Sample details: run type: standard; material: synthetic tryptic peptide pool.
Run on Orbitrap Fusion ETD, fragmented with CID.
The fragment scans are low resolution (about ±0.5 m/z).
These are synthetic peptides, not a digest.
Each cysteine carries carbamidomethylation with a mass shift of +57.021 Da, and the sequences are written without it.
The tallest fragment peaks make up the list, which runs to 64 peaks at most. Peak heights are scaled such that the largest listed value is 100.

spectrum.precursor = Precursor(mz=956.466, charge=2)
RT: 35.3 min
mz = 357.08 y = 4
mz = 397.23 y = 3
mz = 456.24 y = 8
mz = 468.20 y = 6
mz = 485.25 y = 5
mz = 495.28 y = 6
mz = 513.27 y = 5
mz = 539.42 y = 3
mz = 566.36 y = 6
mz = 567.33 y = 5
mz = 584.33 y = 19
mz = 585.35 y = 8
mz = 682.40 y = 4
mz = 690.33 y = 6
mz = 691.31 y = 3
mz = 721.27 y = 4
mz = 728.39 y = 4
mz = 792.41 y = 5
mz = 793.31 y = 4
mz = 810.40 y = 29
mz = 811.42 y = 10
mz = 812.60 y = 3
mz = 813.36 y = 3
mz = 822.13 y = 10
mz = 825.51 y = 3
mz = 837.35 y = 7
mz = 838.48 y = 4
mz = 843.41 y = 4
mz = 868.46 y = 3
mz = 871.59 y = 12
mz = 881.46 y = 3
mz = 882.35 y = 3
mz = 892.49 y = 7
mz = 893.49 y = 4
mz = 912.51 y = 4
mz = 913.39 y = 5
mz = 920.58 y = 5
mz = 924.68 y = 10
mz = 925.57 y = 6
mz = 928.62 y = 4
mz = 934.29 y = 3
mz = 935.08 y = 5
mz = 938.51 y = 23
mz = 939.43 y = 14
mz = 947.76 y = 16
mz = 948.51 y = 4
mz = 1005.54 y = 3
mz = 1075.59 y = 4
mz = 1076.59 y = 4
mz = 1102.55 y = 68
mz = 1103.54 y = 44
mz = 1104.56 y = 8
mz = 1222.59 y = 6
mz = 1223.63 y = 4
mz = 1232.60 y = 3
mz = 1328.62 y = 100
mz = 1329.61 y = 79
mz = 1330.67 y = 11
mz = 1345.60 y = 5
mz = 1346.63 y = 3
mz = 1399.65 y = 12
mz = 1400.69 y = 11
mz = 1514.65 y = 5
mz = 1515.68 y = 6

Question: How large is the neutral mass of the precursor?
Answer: It is 1910.917 Da, since (m/z − 1.00728) × 2 gives that value.

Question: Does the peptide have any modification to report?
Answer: No modifications to list.

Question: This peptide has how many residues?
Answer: 18 residues.

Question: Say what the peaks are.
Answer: y6 690.33 | y7 837.35 | y9 1005.54 | y10 1102.55 | y12 1328.62 | y13 1399.65 | y14 1514.65 | y15(2+) 822.13 | y16(2+) 871.59 | b5 513.27 | b6 584.33 | b8 810.40 | b11 1075.59 | b12 1222.59 | b5-H2O 495.28 | b6-H2O 566.36 | b8-H2O 792.41 | a5 485.25 | parent-H2O(2+) 947.76 | b6 13C 585.35 | y6 13C 691.31 | b8 13C 811.42 | y7 13C 838.48 | y10 13C 1103.54 | b12 13C 1223.63 | y12 13C 1329.61 | y13 13C 1400.69 | y14 13C 1515.68

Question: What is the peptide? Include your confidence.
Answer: VAVQDAPEPPAFTQAAYH
Confidence in the match: 99%

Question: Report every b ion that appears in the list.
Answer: b5, b6, b8, b11 and b12.

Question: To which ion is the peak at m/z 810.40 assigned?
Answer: What appears at m/z 810.40 is b8, namely the first 8 residues (VAVQDAPE), charge 1+.